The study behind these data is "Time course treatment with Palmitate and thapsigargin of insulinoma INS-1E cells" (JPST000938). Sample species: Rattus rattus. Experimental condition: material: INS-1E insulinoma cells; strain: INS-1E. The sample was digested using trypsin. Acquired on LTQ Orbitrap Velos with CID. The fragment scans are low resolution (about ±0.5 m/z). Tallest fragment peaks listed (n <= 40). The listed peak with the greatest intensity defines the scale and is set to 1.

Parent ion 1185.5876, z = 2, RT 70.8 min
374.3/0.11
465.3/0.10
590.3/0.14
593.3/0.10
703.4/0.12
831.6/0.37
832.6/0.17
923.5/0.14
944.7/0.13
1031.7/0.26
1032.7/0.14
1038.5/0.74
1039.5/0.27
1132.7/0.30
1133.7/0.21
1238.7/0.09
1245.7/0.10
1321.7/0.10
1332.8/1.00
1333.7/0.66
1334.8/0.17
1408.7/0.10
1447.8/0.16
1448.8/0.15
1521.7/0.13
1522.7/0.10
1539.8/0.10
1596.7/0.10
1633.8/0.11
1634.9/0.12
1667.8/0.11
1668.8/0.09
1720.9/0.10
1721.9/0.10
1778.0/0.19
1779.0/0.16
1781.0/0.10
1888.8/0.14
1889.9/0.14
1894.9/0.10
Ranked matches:
#1 [+304.2054]-C[+57.0215]QGSGEDSLTSLGALNFPGR	99%
Chemical formula: C92[13C]7H160N29[15N]O35S
Theoretical neutral mass: 2369.1588 Da
Backbone bonds with an ion: 14 of 19
Precursor neutral mass: 2369.161 Da
Residues whose order the peaks leave open: G5-E6, G13-A14, F17-R20
Fragment matches: 465.3 = b(1); 590.3 = y(5); 593.3 = b(2); 703.4 = y(6); 831.6 = y(8); 832.6 = y(8) M+1; 923.5 = b(6); 944.7 = y(9); 1031.7 = y(10); 1032.7 = y(10) M+1; 1038.5 = b(7); 1039.5 = b(7) M+1; 1132.7 = y(11); 1133.7 = y(11) M+1; 1238.7 = b(9); 1245.7 = y(12); 1321.7 = b(10)-18; 1332.8 = y(13); 1333.7 = y(13) M+1; 1408.7 = b(11)-18; 1447.8 = y(14); 1448.8 = y(14) M+1; 1521.7 = b(12)-18; 1539.8 = b(12); 1633.8 = y(16); 1634.9 = y(16) M+1; 1667.8 = b(14); 1668.8 = b(14) M+1; 1720.9 = y(17); 1721.9 = y(17) M+1; 1778.0 = y(18); 1779.0 = y(18) M+1; 1781.0 = b(15); 1894.9 = b(16)